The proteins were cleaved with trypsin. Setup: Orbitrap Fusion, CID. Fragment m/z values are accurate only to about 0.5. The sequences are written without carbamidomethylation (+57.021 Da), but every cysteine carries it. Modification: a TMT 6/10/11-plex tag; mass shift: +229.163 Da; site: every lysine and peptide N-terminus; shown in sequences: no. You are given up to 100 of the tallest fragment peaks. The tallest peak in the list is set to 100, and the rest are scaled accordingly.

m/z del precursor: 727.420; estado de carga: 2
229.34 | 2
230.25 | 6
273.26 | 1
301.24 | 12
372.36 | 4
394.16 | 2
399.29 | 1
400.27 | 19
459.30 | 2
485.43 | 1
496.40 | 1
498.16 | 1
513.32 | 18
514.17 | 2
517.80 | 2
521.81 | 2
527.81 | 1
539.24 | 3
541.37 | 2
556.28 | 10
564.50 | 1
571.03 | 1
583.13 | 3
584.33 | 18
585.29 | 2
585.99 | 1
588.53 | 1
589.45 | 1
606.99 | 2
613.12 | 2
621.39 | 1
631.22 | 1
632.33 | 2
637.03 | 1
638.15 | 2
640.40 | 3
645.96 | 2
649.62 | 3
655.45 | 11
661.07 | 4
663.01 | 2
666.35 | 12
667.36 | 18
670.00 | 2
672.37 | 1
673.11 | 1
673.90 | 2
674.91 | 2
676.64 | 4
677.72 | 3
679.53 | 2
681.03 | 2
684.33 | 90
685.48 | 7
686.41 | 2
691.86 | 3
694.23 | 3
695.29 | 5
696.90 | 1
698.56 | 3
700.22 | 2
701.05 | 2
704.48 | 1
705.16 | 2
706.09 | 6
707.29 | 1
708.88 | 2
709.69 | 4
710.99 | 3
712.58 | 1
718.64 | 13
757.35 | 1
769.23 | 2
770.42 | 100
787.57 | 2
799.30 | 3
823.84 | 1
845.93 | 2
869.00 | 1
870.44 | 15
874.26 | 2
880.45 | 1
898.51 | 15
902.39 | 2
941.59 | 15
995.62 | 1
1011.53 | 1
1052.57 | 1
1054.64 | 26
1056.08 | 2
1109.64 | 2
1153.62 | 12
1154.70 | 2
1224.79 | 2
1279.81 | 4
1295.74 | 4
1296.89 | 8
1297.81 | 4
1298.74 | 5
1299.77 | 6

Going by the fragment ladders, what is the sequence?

The neutral mass is 1452.825 Da for the 2+ precursor at m/z 727.420.

The y ions, taken from the C-terminus, build up from water plus a proton (19.018):
y? 459.30: +440.28 = an unread stretch
y? 556.28: +96.98 = P
y? 684.33: +128.05 = Q
y? 799.30: +114.97 = D
y? 870.44: +71.14 = A
y? 941.59: +71.15 = A
y? 1054.64: +113.05 = L/I
y? 1153.62: +98.98 = V
Step from the final y ion to the whole peptide (MH+): 300.21 = A with the terminal +229.16

We read the b series from the N-terminus, starting from a proton (1.007):
b1 301.24: +300.23 = A with the terminal +229.16
b2 400.27: +99.03 = V
b3 513.32: +113.05 = L/I
b4 584.33: +71.01 = A
b5 655.45: +71.12 = A
b6 770.42: +114.97 = D
b7 898.51: +128.09 = Q
b? 1109.64: +211.13 = a gap (could be N + P, in either order)
b? 1279.81: +170.17 = a gap (could be A + V, or G + L/I, in either order)
Gap from the last b ion to MH+ - H2O: 156.01 = R

b 1109.64 plus y 459.30 differs from the neutral mass plus two protons by 114.10 = a gap consistent with N, or G + G

Partial sequence: AVLAADQP[gap 114.10][gap 170.17]R. Leu and Ile weigh the same, so both are written L.

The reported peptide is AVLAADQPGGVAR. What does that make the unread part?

114.10 = GG (calculated 114.043)
170.17 = VA (calculated 170.106)
Whole peptide: calculated 1452.825 Da, measured 1452.825.

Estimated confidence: 99%
Fragment annotation:
* 301.24 = b1
* 372.36 = a2
* 400.27 = b2
* 459.30 = y5
* 513.32 = b3
* 514.17 = b3 isotope
* 539.24 = y6-NH3
* 556.28 = y6
* 584.33 = b4
* 585.29 = b4 isotope
* 655.45 = b5
* 666.35 = y7-H2O
* 667.36 = y7-NH3
* 684.33 = y7
* 685.48 = y7 isotope
* 718.64 = prec-H2O^2
* 770.42 = b6
* 799.30 = y8
* 870.44 = y9
* 898.51 = b7
* 941.59 = y10
* 1054.64 = y11
* 1109.64 = b10
* 1153.62 = y12
* 1154.70 = y12 isotope
* 1279.81 = b12